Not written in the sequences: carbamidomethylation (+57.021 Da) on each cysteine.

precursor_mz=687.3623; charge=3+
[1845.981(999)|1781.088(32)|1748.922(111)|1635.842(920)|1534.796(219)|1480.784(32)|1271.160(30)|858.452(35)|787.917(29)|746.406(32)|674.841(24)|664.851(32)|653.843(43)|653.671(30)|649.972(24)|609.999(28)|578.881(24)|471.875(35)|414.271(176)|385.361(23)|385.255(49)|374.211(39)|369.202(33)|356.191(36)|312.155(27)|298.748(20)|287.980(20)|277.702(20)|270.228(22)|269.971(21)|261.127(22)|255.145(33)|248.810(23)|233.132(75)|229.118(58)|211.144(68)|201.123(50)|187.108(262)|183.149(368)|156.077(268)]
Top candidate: DVPITSVRPTPQNDAITVH
Estimated confidence: 80%
Measured neutral mass: 2059.065 Da
Annotation:
  156.077 y1
  183.149 PI-CO internal
  187.108 a2
  201.123 TV internal
  211.144 PI internal
  255.145 y2
  312.155 b3
  356.191 y3
  1534.796 y14
  1635.842 y15
  1748.922 y16
  1845.981 y17

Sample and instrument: This one is from Mus musculus. Sample conditions: material: RNA pull-down eluate from differentiated neuronal cell lysate; extract: desthiobiotinylated RNA affinity purification. The protease used was trypsin. The data come from Q Exactive HF. Peaks come from MaxQuant's processed lists, in which most multiply charged fragments are given as 1+.